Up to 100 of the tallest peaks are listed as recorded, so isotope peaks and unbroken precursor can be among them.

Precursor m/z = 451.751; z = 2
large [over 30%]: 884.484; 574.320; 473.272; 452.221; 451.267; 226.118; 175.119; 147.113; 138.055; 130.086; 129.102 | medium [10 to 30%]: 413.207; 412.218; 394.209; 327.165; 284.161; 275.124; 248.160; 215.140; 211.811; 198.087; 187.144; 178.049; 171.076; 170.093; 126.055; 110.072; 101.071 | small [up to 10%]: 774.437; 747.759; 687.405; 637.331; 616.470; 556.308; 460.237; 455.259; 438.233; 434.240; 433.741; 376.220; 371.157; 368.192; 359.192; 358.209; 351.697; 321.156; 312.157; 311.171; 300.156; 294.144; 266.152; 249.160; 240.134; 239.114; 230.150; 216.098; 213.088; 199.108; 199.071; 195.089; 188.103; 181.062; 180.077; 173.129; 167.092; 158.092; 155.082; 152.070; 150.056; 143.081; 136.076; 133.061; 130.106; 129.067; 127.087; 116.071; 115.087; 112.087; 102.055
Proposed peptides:
- QSITPQTK (99%)
PTMs: none; Formula: C38H67N11O14; Monoisotopic mass: 901.4869 Da; Explained intensity: 45%; Bonds covered: 7 of 7; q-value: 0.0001; Observed mass: 901.487 Da; Order taken from the database: none
Peaks accounted for:
101.07 → a1
129.10 → y1-H2O
130.09 → y1-NH3
130.11 → y1-H2O isotope
147.11 → y1
188.10 → a2
198.09 → b2-H2O
199.07 → b2-NH3
216.10 → b2
230.15 → y2-H2O
248.16 → y2
311.17 → b3-H2O
312.16 → b3-NH3
327.17 → int TPQ
358.21 → y3-H2O
359.19 → y3-NH3
376.22 → y3
412.22 → b4-H2O
413.21 → b4-NH3
455.26 → y4-H2O
473.27 → y4
556.31 → y5-H2O
574.32 → y5
637.33 → b6-H2O
687.41 → y6
774.44 → y7

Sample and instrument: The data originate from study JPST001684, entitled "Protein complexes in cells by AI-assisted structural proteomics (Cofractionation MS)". Derived from Bacillus subtilis subsp. subtilis str. 168. The sample: strain: 168. The proteins had been digested by trypsin. Acquired on Q Exactive.